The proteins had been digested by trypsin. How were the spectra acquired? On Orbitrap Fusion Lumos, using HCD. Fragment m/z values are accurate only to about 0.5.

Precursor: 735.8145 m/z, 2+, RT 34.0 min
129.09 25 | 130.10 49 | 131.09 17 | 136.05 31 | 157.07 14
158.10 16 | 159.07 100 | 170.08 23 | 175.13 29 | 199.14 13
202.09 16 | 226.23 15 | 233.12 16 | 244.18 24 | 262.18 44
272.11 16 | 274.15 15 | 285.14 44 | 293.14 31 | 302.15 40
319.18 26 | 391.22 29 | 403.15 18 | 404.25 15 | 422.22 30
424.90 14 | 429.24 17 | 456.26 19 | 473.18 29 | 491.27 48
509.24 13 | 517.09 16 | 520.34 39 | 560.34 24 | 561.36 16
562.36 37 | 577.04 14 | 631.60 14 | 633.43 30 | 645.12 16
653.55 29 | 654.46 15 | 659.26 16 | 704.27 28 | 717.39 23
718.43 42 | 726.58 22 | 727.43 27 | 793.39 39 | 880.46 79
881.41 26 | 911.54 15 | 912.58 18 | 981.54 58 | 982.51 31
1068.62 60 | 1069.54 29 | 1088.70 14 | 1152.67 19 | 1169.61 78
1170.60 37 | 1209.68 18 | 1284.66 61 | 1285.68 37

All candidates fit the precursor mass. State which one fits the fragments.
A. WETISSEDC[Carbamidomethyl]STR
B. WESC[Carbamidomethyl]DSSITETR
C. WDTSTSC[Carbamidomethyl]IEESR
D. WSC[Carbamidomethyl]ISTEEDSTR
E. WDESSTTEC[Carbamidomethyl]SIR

Candidate C. Matched b and y ions by option: 3 for A, 5 for B, 15 for C, 3 for D and 5 for E.

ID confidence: 99%
Annotated peaks: 158.10: y1-NH3, 175.13: y1, 244.18: y2-H2O, 262.18: y2, 274.15: a2, 302.15: b2, 391.22: y3, 403.15: b3, 491.27: y8 2+, 520.34: y4, 633.43: y5, 793.39: y6, 880.46: y7, 881.41: y7 13C, 981.54: y8, 982.51: y8 13C, 1068.62: y9, 1069.54: y9 13C, 1169.61: y10, 1170.60: y10 13C, 1209.68: b10, 1284.66: y11, 1285.68: y11 13C